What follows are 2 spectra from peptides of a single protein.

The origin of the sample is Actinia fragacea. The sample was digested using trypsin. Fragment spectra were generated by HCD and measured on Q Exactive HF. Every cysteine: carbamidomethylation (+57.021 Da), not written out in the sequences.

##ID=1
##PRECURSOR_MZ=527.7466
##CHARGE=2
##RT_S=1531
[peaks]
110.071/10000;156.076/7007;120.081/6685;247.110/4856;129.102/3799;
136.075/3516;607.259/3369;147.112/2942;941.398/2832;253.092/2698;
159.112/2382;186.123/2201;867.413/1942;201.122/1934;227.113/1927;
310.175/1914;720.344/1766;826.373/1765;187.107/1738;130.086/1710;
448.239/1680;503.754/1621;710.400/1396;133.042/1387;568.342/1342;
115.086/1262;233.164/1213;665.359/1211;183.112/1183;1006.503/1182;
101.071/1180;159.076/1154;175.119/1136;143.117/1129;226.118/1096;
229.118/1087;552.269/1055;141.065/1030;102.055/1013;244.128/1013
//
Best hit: LDCNLEYK
Confidence: firm
Annotation: 102.055 = immonium E, 129.102 = y1-18, 130.086 = y1-17, 133.042 = immonium C(cam), 136.075 = immonium Y, 147.112 = y1, 201.122 = a2, 229.118 = b2, 310.175 = y2, 826.373 = y6, 941.398 = y7

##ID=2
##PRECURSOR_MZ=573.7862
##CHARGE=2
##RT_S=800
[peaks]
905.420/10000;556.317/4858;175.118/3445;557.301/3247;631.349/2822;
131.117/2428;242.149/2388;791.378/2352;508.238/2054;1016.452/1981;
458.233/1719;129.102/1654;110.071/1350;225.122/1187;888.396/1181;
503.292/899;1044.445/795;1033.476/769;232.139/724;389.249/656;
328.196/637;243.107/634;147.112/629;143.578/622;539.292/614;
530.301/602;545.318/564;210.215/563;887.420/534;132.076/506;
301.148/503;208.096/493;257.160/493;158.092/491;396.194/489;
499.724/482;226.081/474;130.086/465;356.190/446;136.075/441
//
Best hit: IQNCGANTIR
Confidence: firm
Annotation: 158.092 = y1-17, 175.118 = y1, 225.122 = b2-17, 242.149 = b2, 243.107 = int QN, 328.196 = a3, 356.190 = b3, 389.249 = y3, 396.194 = y7^2+, 503.292 = y4, 508.238 = y9-18^2+, 556.317 = y5-18, 557.301 = y5-17, 631.349 = y6, 791.378 = y7, 888.396 = y8-17, 905.420 = y8, 1016.452 = y9-17, 1033.476 = y9

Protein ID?
T-complex protein 1 subunit gamma (LOC116306122, A0A6P8IY04, Actinia tenebrosa).

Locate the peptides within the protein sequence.
LDCNLEYK (238-245), IQNCGANTIR (449-458).

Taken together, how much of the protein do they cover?
Sequence coverage: 18/541 residues, 3%.